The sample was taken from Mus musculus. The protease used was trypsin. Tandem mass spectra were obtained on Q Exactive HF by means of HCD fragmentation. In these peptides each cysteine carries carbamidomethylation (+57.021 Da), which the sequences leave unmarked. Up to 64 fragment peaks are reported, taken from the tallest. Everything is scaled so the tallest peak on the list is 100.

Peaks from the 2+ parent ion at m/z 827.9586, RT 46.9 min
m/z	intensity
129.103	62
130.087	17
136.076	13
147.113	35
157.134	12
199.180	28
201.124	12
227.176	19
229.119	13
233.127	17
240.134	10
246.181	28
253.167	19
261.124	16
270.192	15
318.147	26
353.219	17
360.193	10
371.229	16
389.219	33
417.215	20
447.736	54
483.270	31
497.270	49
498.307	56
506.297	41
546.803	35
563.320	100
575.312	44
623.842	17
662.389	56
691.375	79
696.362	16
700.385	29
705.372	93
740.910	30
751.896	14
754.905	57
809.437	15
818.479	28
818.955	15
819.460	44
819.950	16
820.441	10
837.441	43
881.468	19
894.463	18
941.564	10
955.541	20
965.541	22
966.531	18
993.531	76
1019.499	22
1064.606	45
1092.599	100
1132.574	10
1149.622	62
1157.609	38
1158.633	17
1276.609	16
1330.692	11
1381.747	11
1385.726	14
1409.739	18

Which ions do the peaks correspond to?
147.11: y1, 246.18: y2, 506.30: y4, 563.32: y5, 662.39: y6, 818.48: y8, 955.54: y9, 1157.61: y11, 1385.73: y13, 270.19: b2, 498.31: b4, 700.39: b6, 837.44: b7, 894.46: b8, 447.74: b8++, 993.53: b9, 497.27: b9++, 1092.60: b10, 546.80: b10++, 1149.62: b11, 575.31: b11++, 623.84: b12++, 1409.74: b13, 705.37: b13++, 754.91: b14++, 129.10: y1-H2O, 130.09: y1-NH3, 253.17: b2-NH3, 696.36: b13-H2O++, 965.54: a9, 1064.61: a10, 1381.75: a13, 818.96: prec-H2O++, 201.12: internal ID-CO, 229.12: internal ID, 233.13: internal PY-CO, 261.12: internal PY, 318.15: internal GPY, 353.22: internal VVGP, 360.19: internal PYV, 417.22: internal VGPY, 136.08: Imm-Y

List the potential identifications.
- IRIDAMHGVVGPYVK	99%

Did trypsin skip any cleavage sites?
The count is 1, after R2.